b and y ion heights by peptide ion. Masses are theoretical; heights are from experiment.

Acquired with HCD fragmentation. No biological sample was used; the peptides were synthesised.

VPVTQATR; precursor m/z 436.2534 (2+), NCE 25
175.1190  8 <y1>
197.1284  147 <b2>
238.1348  1 <y4++>
276.1666  8 <y2>
288.6586  6 <y5++>
296.1969  26 <b3>
338.1928  8 <y6++>
347.2037  21 <y3>
386.7192  1000 <y7++>
397.2445  9 <b4>
475.2623  45 <y4>
525.3031  4 <b5>
576.3100  253 <y5>
596.3402  3 <b6>
675.3784  193 <y6>
697.3879  1 <b7>
772.4312  116 <y7>

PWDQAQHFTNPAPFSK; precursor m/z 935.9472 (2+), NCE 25
147.1128  15 <y1>
284.1393  86 <b2>
381.2133  29 <y3>
399.1663  135 <b3>
478.2660  1000 <y4>
527.2249  108 <b4>
549.3031  32 <y5>
598.2620  108 <b5>
613.2729  86 <b10++>
646.3559  472 <y6>
661.7993  52 <b11++>
697.3178  73 <b12++>
726.3206  128 <b6>
736.8677  100 <y13++>
745.8442  32 <b13++>
760.3988  155 <y7>
794.3812  276 <y14++>
819.3784  92 <b14++>
861.4465  134 <y8>
862.8944  98 <b15++>
863.3795  316 <b7>
887.4208  117 <y15++>
1008.5149  239 <y9>
1010.4479  142 <b8>
1111.4956  145 <b9>
1145.5739  265 <y10>
1225.5385  416 <b10>
1273.6324  135 <y11>
1322.5913  27 <b11>
1344.6696  120 <y12>
1393.6284  647 <b12>
1472.7281  26 <y13>
1587.7550  63 <y14>
1637.7495  45 <b14>

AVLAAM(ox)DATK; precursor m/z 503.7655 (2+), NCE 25
147.1128  23 <y1>
171.1128  590 <b2>
248.1605  27 <y2>
284.1969  264 <b3>
319.1976  22 <y3>
326.6522  27 <y6++>
355.2340  78 <b4>
362.1707  22 <y7++>
418.7128  798 <y8++>
426.2711  14 <b5>
434.2245  27 <y4>
468.2469  39 <y9++>
581.2599  97 <y5>
652.2971  580 <y6>
723.3342  868 <y7>
836.4182  1000 <y8>
860.4182  4 <b9>
935.4866  3 <y9>

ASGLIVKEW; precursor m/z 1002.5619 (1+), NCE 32
216.0979  79 <b3>
329.1819  1000 <b4>
334.1397  57 <y2>
442.2660  707 <b5>
462.2347  660 <y3>
541.3344  203 <b6>
561.3031  261 <y4>
669.4294  65 <b7>
674.3872  58 <y5>
798.4720  592 <b8>

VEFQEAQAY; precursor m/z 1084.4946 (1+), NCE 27
182.0812  154 <y1>
229.1183  863 <b2>
253.1183  42 <y2>
376.1867  406 <b3>
381.1768  199 <y3>
452.2140  77 <y4>
504.2453  628 <b4>
581.2566  81 <y5>
633.2878  1000 <b5>
704.3250  999 <b6>
709.3151  76 <y6>
832.3835  582 <b7>
856.3835  76 <y7>
903.4207  646 <b8>

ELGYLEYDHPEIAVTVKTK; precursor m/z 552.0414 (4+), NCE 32
147.1128  158 <y1>
238.1656  45 <y4++>
243.1339  512 <b2>
248.1605  315 <y2>
288.6894  128 <y5++>
300.1554  69 <b3>
338.2236  117 <y6++>
373.7422  63 <y7++>
376.2554  357 <y3>
408.2433  29 <y11+++>
463.2187  46 <b4>
475.3239  265 <y4>
500.9401  73 <y13+++>
543.3319  262 <y10++>
543.9543  30 <y14+++>
576.3715  957 <y5>
581.6490  135 <y15+++>
611.8613  335 <y11++>
669.3748  184 <y12++>
675.4399  354 <y6>
746.4771  277 <y7>
750.9065  1000 <y13++>
815.4278  976 <y14++>
859.5612  101 <y8>
871.9698  514 <y15++>
982.0122  29 <y17++>
988.6037  56 <y9>
1085.6565  531 <y10>

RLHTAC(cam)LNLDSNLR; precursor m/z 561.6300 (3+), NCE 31
175.1190  175 <y1>
204.1293  67 <b3++>
254.6532  219 <b4++>
290.1717  297 <b5++>
370.1870  933 <b6++>
407.2514  250 <b3>
426.7291  262 <b7++>
483.7505  521 <b8++>
489.2780  576 <y4>
508.2990  65 <b4>
540.2925  135 <b9++>
579.3362  469 <b5>
597.8060  44 <b10++>
604.3049  928 <y5>
717.3890  696 <y6>
739.3668  401 <b6>
831.4319  1000 <y7>
852.4509  397 <b7>
944.5160  180 <y8>
966.4938  221 <b8>
1104.5466  182 <y9>

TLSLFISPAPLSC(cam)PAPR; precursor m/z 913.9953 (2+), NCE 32
175.1190  13 <y1>
215.1390  138 <b2>
272.1717  42 <y2>
302.1711  167 <b3>
415.2551  76 <b4>
440.2616  82 <y4>
449.2342  96 <y8++>
484.7527  4 <y9++>
533.2791  37 <y10++>
562.3235  113 <b5>
576.7952  30 <y11++>
600.2922  36 <y5>
675.4076  27 <b6>
687.3243  44 <y6>
762.4396  14 <b7>
800.4083  12 <y7>
897.4611  214 <y8>
930.5295  4 <b9>
968.4982  63 <y9>
1065.5510  1000 <y10>
1152.5830  972 <y11>
1265.6671  330 <y12>
1412.7355  123 <y13>
1525.8196  4 <y14>
1612.8516  11 <y15>

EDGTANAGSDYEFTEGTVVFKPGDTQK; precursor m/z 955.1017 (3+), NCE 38
147.1128  132 <y1>
245.0768  32 <b2>
275.1714  55 <y2>
376.2191  132 <y3>
403.1460  34 <b4>
491.2460  40 <y4>
548.2675  37 <y5>
645.3203  1000 <y6>
773.4152  246 <y7>
920.4836  199 <y8>
1019.5520  143 <y9>
1118.6205  73 <y10>
1219.6681  33 <y11>
1276.6896  68 <y12>
1405.7322  41 <y13>

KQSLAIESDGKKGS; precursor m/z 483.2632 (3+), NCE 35
106.0499  176 <y1>
238.6450  135 <y5++>
291.1663  289 <y3>
296.1585  171 <y6++>
339.6745  398 <y7++>
404.1958  160 <y8++>
476.2827  155 <y5>
528.3140  1000 <b5>
596.3144  209 <y12++>
641.3981  351 <b6>
660.3437  215 <y13++>
678.3417  683 <y7>
807.3843  199 <y8>

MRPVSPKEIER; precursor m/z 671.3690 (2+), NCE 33
175.1190  511 <y1>
288.1489  581 <b2>
417.2456  118 <y3>
463.2498  75 <b8++>
527.7982  225 <y9++>
571.3021  64 <b5>
668.3549  44 <b6>
858.4680  98 <y7>
925.4924  103 <b8>
1038.5764  46 <b9>
1054.5891  1000 <y9>
1167.6190  218 <b10>

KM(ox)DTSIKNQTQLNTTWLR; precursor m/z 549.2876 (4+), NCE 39
175.1190  1000 <y1>
237.6448  44 <y3++>
276.1376  49 <b2>
288.1686  53 <y4++>
288.2030  426 <y2>
391.1646  69 <b3>
467.7368  65 <b8++>
474.2823  555 <y3>
492.2122  55 <b4>
531.7661  46 <b9++>
575.3300  402 <y4>
579.2443  87 <b5>
582.2899  76 <b10++>
646.3192  114 <b11++>
676.3777  384 <y5>
692.3284  217 <b6>
790.4206  320 <y6>
903.5047  107 <y7>

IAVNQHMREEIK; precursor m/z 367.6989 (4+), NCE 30
147.1128  424 <y1>
185.1284  92 <b2>
260.1969  344 <y2>
337.6952  28 <y5++>
395.5329  50 <y9+++>
403.2155  62 <y6++>
428.5557  78 <y10+++>
471.7449  280 <y7++>
535.7742  117 <y8++>
592.7957  1000 <y9++>
642.3299  177 <y10++>
674.3832  79 <y5>
805.4236  182 <y6>
942.4825  244 <y7>

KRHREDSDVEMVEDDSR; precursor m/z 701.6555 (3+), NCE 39
175.1190  408 <y1>
262.1510  1000 <y2>
285.2033  43 <b2>
289.6853  38 <b4++>
354.2066  38 <b5++>
377.1779  151 <y3>
411.7201  352 <b6++>
455.2361  32 <b7++>
492.2049  62 <y4>
512.7496  474 <b8++>
621.2474  106 <y5>
626.8051  216 <b10++>
692.3253  103 <b11++>
720.3159  136 <y6>
851.3564  112 <y7>
863.8943  69 <b14++>
909.8816  24 <y15++>
921.4078  116 <b15++>
980.3989  65 <y8>
1079.4674  94 <y9>